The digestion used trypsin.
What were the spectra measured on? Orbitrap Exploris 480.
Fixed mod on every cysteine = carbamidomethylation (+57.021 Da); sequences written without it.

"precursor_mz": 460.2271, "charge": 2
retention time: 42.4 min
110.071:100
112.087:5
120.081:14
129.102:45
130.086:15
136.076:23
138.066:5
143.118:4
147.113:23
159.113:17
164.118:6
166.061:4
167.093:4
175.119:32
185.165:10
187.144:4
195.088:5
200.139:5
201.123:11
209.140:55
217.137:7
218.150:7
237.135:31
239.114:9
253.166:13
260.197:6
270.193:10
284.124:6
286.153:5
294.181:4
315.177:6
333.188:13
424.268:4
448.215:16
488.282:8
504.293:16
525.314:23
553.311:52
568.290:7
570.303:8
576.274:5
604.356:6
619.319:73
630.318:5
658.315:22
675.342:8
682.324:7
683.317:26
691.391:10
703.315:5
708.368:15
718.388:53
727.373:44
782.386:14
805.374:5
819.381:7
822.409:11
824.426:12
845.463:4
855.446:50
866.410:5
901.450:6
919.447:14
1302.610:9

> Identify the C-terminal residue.
Arginine (R)

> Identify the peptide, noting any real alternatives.
HVDVFM(+15.99)R (0.98)

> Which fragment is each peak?
110.07,immonium H
619.32,y5-CH4SO
209.14,a2
718.39,y6-CH4SO
175.12,y1
237.14,b2
683.32,y5
504.29,y4-CH4SO
120.08,immonium F
782.39,y6
919.45,precursor
568.29,y4
112.09,immonium R-NH3

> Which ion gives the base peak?
At m/z 110.071 the ion is immonium H, which denotes the immonium ion of histidine.

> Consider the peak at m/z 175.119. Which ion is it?
m/z 175.119 is assigned as y1, that is, the last residue (R), charge 1+.